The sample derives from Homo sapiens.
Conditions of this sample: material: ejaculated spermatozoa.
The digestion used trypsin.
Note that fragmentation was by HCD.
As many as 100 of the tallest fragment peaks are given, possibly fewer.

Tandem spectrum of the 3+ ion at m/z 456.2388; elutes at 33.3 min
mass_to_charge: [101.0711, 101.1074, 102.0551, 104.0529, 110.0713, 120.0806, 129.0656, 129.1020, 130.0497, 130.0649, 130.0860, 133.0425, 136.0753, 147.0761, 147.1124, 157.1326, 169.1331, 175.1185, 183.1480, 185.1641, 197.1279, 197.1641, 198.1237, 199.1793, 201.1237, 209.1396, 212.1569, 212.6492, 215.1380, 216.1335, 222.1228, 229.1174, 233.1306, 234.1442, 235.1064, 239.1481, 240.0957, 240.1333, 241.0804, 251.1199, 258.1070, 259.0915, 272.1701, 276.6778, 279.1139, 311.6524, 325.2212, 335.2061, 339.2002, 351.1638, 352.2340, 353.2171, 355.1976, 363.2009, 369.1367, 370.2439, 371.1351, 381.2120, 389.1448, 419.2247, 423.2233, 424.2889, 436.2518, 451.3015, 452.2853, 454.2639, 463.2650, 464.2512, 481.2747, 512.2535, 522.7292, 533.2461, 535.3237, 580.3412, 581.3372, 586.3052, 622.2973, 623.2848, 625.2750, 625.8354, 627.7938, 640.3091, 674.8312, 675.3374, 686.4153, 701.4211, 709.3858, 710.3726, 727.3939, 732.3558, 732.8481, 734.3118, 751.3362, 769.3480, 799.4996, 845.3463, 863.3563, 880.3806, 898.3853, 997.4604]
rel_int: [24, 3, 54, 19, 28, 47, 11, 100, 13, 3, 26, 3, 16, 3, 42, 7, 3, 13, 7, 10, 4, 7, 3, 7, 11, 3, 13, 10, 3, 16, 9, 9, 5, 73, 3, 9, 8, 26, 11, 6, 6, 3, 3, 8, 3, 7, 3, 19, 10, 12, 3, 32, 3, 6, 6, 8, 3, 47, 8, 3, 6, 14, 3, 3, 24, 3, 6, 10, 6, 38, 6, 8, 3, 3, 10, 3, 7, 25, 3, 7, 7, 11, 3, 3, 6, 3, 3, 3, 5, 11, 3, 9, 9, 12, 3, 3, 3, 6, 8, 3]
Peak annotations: y1 +K = 147.1124, y2 +S = 234.1442, y3 +F = 381.2120, y4 +M = 512.2535, y5 +Q = 640.3091, y6 +E = 769.3480, y7 +E = 898.3853, y8 +V = 997.4604, b3 +QKL = 370.2439, b6 +VEE = 727.3939, y1-18 = 129.1020, y1-17 = 130.0860, y2-18 = 216.1335, y3-18 = 363.2009, y5-18 = 622.2973, y5-17 = 623.2848, y5-18^2 = 311.6524, y6-18 = 751.3362, y7-18 = 880.3806, b2-18 = 239.1481, b2-17 = 240.1333, b2-18^2 = 120.0806, b3-18 = 352.2340, b3-17 = 353.2171, b4-18 = 451.3015, b4-17 = 452.2853, b5-18 = 580.3412, b6-18 = 709.3858, b6-17 = 710.3726, b6-18^2 = 355.1976, b7-18^2 = 419.2247, a1 = 101.0711, int VE-28 = 201.1237, int VE = 229.1174, int FS = 235.1064, int EQ-18 = 240.0957, int EE-18 = 241.0804, int MF-28 = 251.1199, int EQ = 258.1070, int EE = 259.0915, int MF = 279.1139, int EQM-18 = 371.1351, int EQM = 389.1448, imm(K) = 101.1074, imm(E) = 102.0551, imm(M) = 104.0529
Proposed peptide: QKLVEEQMFSK [very high]
Mods: none | Theoretical neutral mass: 1365.6962 Da | Precursor mass error: -1.2 ppm | Matched intensity: 67% | Bond coverage: 8 of 10 | From protein: Cilia- and flagella-associated protein 53 (CFAP53, Q96M91) | Organism: Homo sapiens | Precursor neutral mass: 1365.695 Da | Stretches of unproven order: Q1-L3